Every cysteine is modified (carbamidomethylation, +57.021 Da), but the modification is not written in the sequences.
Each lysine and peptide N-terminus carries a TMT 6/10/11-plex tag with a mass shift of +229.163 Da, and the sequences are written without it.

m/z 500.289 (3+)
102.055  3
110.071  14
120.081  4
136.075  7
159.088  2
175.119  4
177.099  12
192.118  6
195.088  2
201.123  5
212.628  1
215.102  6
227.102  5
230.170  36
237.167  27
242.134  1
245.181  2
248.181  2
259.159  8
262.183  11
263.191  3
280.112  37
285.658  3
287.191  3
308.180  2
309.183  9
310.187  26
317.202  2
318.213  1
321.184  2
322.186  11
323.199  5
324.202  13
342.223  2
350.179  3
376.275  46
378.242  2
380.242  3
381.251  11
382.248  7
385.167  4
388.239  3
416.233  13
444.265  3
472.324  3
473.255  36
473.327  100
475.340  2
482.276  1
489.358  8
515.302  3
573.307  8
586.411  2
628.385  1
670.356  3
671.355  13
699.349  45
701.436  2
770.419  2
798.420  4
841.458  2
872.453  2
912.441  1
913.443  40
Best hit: GEGPEVDIPK, probability 99%
PTMs: only the fixed ones; Formula: C61[13C]8H113N13[15N]2O21; Theoretical neutral mass: 1497.8445 Da; Protein: AHNAK nucleoprotein (Ahnak, E9Q616); Location: 1520-1529; Precursor neutral mass: 1497.845 Da; Stretches of unproven order: P4-E5
Annotated peaks: 473.327 [y2], 376.275 [y1], 699.349 [b5], 913.443 [b7], 473.255 [b3], 230.170 [intact tag], 237.167 [y2(2+)], 671.355 [a5], 416.233 [b2], 215.102 [internal-VD], 227.102 [internal-PE], 798.420 [b6], 287.191 [b1], 102.055 [imm E], 388.239 [a2], 586.411 [y3], 770.419 [a6], 701.436 [y4]

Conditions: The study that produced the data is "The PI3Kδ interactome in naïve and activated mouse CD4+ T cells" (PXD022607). Organism: Mus musculus. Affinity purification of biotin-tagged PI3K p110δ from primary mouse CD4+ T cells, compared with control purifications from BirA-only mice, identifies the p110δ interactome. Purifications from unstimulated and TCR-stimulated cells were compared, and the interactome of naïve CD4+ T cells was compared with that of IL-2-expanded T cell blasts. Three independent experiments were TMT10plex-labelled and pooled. Sample conditions: material: CD4+ T cell blasts; extract: streptavidin affinity purification; mixed: p110δ-AviTag vs control pull-down, unstimulated vs TCR-stimulated. Protease: trypsin. For these measurements the instrument was Q Exactive Plus and fragmentation was done by HCD.